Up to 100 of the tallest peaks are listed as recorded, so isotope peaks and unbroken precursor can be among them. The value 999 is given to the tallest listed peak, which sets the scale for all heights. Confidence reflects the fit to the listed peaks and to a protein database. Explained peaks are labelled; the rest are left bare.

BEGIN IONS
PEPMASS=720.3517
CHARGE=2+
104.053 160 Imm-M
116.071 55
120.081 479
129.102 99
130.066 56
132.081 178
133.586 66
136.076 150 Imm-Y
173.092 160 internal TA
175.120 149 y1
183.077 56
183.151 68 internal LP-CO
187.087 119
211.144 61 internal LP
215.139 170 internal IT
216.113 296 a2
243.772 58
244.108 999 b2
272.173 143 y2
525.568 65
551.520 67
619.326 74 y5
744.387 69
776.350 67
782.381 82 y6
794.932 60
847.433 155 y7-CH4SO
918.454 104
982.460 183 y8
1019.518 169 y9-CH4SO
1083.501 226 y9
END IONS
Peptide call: GWITAEYSM(ox)LPR (prob. 99%)
Formula: C65H98N16O19S
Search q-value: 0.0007
Order not shown by the fragments: G1-W2, A5-E6, S8-L10

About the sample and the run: The material is from Bacillus subtilis subsp. subtilis str. 168. The sample: strain: 168. Proteolysis: trypsin. Run on Q Exactive.